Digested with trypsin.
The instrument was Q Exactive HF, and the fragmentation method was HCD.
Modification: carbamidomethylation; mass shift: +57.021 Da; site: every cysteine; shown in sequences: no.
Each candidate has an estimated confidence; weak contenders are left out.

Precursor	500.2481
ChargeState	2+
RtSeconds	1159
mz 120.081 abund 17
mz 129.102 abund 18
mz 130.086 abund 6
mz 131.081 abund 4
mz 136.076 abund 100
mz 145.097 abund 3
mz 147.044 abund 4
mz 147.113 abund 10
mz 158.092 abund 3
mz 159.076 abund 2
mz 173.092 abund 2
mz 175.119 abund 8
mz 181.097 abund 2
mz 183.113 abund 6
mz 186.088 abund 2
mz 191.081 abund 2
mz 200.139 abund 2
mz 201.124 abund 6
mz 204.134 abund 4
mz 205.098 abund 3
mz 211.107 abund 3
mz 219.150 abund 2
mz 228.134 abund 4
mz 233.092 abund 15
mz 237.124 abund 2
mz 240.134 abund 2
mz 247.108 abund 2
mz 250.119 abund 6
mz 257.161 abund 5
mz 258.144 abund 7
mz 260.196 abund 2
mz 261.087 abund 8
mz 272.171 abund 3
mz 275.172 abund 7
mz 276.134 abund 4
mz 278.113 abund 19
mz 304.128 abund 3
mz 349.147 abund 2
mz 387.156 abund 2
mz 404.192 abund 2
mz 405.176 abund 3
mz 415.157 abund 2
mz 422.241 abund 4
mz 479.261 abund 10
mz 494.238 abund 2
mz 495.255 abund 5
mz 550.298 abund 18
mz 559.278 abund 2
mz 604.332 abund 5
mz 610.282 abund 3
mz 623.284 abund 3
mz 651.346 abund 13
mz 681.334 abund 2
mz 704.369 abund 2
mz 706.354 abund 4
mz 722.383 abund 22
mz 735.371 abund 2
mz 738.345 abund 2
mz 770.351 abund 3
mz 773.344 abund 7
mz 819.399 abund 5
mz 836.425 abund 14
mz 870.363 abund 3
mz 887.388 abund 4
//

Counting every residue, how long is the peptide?
9 residues.

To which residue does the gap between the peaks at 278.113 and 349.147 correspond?
Between the peaks lies a gap of 71.034, matching alanine (A), for which the residue mass is 71.037.

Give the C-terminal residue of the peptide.
K, lysine.

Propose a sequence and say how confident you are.
- YNATAGFQK, 0.99

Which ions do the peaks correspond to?
120.081	imm(F)
129.102	y1-H2O
130.086	y1-NH3
136.076	imm(Y)
145.097	internal-AT-CO
147.113	y1
158.092	internal-NA-CO
173.092	internal-AT
186.088	internal-NA
205.098	internal-GF
240.134	y4++
250.119	a2
257.161	y2-H2O
258.144	y2-NH3
261.087	b2-NH3
275.172	y2
276.134	internal-FQ
278.113	b2
349.147	b3
404.192	internal-AGFQ
422.241	y3
479.261	y4
550.298	y5
651.346	y6
704.369	y7-H2O
722.383	y7
819.399	y8-NH3
836.425	y8

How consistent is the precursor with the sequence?
Expected m/z 500.2483; deviation -0.5 ppm.

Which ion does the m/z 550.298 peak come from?
m/z 550.298 is assigned as y5, that is, the last 5 residues (AGFQK), charge 1+.